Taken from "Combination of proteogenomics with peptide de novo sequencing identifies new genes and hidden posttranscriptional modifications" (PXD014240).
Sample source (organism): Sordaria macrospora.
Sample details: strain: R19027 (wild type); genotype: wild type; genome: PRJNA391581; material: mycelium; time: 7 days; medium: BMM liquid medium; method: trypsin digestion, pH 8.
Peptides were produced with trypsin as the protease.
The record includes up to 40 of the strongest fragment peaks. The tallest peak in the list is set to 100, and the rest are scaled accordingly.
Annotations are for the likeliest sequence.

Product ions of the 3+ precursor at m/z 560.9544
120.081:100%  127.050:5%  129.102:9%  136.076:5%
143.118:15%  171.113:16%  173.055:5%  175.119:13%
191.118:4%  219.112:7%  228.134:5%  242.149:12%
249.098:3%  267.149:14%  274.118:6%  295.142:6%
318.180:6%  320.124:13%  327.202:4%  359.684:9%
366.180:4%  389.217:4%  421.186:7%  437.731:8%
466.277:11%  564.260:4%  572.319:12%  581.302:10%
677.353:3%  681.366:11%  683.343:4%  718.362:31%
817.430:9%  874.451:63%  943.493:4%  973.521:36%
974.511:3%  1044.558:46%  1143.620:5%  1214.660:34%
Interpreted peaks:
- y1, 175.12
- y3, 466.28
- y4, 581.30
- y5, 718.36
- y5^2+, 359.68
- y6, 817.43
- y7, 874.45
- y7^2+, 437.73
- y8, 973.52
- y9, 1044.56
- y10, 1143.62
- y10^2+, 572.32
- y11, 1214.66
- y12^2+, 681.37
- b2, 173.06
- b3, 320.12
- AV-CO internal, 143.12
- AV internal, 171.11
- FA-CO internal, 191.12
- FA internal, 219.11
- AVG internal, 228.13
- AVA internal, 242.15
- FF-CO internal, 267.15
- FF internal, 295.14
- FAV internal, 318.18
- VAVG internal, 327.20
- FFA internal, 366.18
- FAVA internal, 389.22
- immonium F, 120.08
- immonium Y, 136.08
Possible sequences:
* GDFFAVAVGVHN[+0.9840]YKR	confident
Modified residues: deamidation on N12 | Precursor mass error: -0.4 ppm | Explained intensity: 92% | Species: Sordaria macrospora | Precursor neutral mass: 1679.841 Da | Residues whose order the peaks leave open: G1-D2, Y13-K14